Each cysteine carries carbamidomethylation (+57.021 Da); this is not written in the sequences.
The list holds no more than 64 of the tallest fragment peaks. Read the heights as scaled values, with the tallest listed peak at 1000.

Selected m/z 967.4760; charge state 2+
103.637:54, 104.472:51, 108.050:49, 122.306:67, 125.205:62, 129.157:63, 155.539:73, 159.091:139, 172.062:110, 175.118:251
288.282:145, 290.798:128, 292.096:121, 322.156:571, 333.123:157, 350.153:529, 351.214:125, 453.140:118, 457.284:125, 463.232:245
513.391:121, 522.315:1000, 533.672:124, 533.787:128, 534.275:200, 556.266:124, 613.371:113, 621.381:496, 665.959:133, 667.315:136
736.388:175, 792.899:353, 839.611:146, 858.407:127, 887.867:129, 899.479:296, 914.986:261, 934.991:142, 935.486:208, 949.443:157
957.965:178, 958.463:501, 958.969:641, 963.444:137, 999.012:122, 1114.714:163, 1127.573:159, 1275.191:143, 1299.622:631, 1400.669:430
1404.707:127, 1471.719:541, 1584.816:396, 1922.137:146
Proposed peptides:
#1 WYLATGDDIYDVPHIR (confident, 99%)
Monoisotopic mass: 1932.9370 Da | Precursor error: +0.2 ppm | Matched intensity: 61% | Neutral mass: 1932.937 Da
What each peak is:
103.637:54 (none), 104.472:51 (none), 108.050:49 (none), 122.306:67 (none), 125.205:62 (none), 129.157:63 (none), 155.539:73 (none), 159.091:139 (immonium W), 172.062:110 (none), 175.118:251 (y1)
288.282:145 (none), 290.798:128 (none), 292.096:121 (none), 322.156:571 (a2), 333.123:157 (none), 350.153:529 (b2), 351.214:125 (none), 453.140:118 (none), 457.284:125 (none), 463.232:245 (b3)
513.391:121 (none), 522.315:1000 (y4), 533.672:124 (none), 533.787:128 (none), 534.275:200 (b4), 556.266:124 (none), 613.371:113 (none), 621.381:496 (y5), 665.959:133 (none), 667.315:136 (none)
736.388:175 (none), 792.899:353 (y14++), 839.611:146 (none), 858.407:127 (none), 887.867:129 (none), 899.479:296 (y7), 914.986:261 (none), 934.991:142 (none), 935.486:208 (none), 949.443:157 (none)
957.965:178 (none), 958.463:501 (p-H2O++), 958.969:641 (p-NH3++), 963.444:137 (none), 999.012:122 (none), 1114.714:163 (none), 1127.573:159 (y9), 1275.191:143 (none), 1299.622:631 (y11), 1400.669:430 (y12)
1404.707:127 (none), 1471.719:541 (y13), 1584.816:396 (y14), 1922.137:146 (none)

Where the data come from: Recorded for this sample: run type: standard. Precursors were fragmented using HCD. No biological sample was used; the peptides were synthesised.